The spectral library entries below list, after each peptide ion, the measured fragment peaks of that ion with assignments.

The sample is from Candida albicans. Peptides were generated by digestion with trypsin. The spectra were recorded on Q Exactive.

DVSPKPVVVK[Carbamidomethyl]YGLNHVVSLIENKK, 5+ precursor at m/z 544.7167
187.11 | 82 a(2)
195.13 | 2 y(3)^2
197.13 | 5 internal PV
201.12 | 2 internal SL
209.09 | 3
215.10 | 19 b(2)
226.12 | 10
226.15 | 17 internal PK
243.15 | 7 internal NK
257.20 | 2 y(2)-H2O
268.17 | 5
275.21 | 7 y(2)
276.17 | 2
282.18 | 2
295.18 | 2 internal SPK-H2O
296.20 | 6 internal PVV
302.13 | 4 b(3)
313.19 | 7 internal SPK
337.15 | 9
354.18 | 3 internal ENK-H2O
355.16 | 3
372.18 | 3 internal ENK
375.24 | 4
389.25 | 19 y(3)
395.27 | 3 internal PVVV
422.28 | 4 internal PKPV
424.29 | 2 internal KPVV
448.22 | 2 internal YGLN
483.26 | 3
493.28 | 4
500.28 | 28 y(4)-H2O
502.28 | 3
509.31 | 8
518.29 | 54 y(4)
521.35 | 5
522.30 | 5
608.38 | 15
631.38 | 36 y(5)
684.35 | 4
707.45 | 13
716.41 | 5
723.40 | 10 b(7)
724.92 | 4
725.42 | 8
743.45 | 6 internal PVVVK[Carbamidomethyl]Y
744.46 | 11 y(6)
770.40 | 4
802.47 | 3
813.47 | 3
822.47 | 12 b(8)
831.49 | 61 y(7)
831.96 | 4
837.46 | 3 b(15)-NH3^2
841.47 | 3
852.43 | 5
869.45 | 13
895.52 | 4
896.00 | 3
912.56 | 4 y(8)-H2O
913.55 | 8
921.54 | 8 b(9)
930.56 | 79 y(8)
940.55 | 2
968.53 | 9
983.54 | 2
990.57 | 2 y(17)-NH3^2
1027.59 | 11
1029.63 | 14 y(9)
1136.64 | 12
1137.67 | 2
1164.66 | 18
1166.67 | 3
1166.69 | 2 y(10)
1339.78 | 44
1389.81 | 4
1432.82 | 8 y(13)-H2O
1448.84 | 10
1450.84 | 25 y(13)
1476.83 | 71
1536.85 | 9 b(14)-NH3
1553.87 | 58 b(14)
1575.90 | 33
1613.90 | 25 y(14)
1662.93 | 16 a(15)
1674.95 | 24
1690.93 | 82 b(15)
1744.00 | 33
1762.01 | 30 a(16)
1790.00 | 34 b(16)
1799.02 | 10 y(15)
1889.08 | 21 b(17)
1897.06 | 11
1898.11 | 7
1940.06 | 17
1958.08 | 100 b(18)-H2O
1976.09 | 32 b(18)
1997.11 | 12
1997.17 | 11 y(17)
2193.27 | 34 y(19)
2505.46 | 46 y(22)
ID confidence: 90%